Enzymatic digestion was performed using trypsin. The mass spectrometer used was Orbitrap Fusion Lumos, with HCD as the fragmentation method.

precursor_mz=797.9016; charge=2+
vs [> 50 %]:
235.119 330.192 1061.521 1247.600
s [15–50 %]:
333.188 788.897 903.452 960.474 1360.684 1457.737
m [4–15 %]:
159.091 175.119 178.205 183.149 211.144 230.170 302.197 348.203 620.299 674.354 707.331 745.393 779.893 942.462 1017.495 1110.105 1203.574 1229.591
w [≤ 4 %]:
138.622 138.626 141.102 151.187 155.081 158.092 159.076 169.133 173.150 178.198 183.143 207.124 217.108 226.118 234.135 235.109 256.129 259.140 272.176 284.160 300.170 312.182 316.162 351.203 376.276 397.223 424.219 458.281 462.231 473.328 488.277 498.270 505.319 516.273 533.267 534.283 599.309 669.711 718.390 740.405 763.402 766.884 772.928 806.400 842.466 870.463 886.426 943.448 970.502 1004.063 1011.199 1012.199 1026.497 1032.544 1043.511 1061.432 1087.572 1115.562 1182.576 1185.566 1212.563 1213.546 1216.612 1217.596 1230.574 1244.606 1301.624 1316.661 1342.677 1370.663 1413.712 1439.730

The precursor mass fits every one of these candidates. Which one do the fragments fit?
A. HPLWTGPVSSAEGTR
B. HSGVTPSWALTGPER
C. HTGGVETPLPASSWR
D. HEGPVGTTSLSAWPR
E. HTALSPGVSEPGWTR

(A)
Number of matched b and y ions: 16 for A, 3 for B, 2 for C, 3 for D and 3 for E.

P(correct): 99%
Fragment assignments:
int GP: 155.081
y1-NH3+: 158.092
int TG: 159.076
imm W: 159.091
y1+: 175.119
int PL-CO: 183.149
a2+: 207.124
int PL: 211.144
b2-H2O+: 217.108
b2+: 235.119
int TGP: 256.129
y2-NH3+: 259.140
int LW-CO: 272.176
int PVS: 284.160
int LW: 300.170
y3-NH3+: 316.162
b3-H2O+: 330.192
y3+: 333.188
b3+: 348.203
int PLW: 397.223
y4+: 462.231
int PLWT: 498.270
b4-H2O+: 516.273
y5+: 533.267
b4+: 534.283
y6+: 620.299
y7+: 707.331
parent-H2O++: 788.897
y8+: 806.400
b8-H2O+: 870.463
y9-NH3+: 886.426
y9+: 903.452
y10-H2O+: 942.462
y10-NH3+: 943.448
y10+: 960.474
y11-H2O+: 1043.511
y11+: 1061.521
b11-H2O+: 1115.562
y12-H2O+: 1229.591
y12-NH3+: 1230.574
b12-H2O+: 1244.606
y12+: 1247.600
b13-H2O+: 1301.624
y13-H2O+: 1342.677
y13+: 1360.684
y14-H2O+: 1439.730
y14+: 1457.737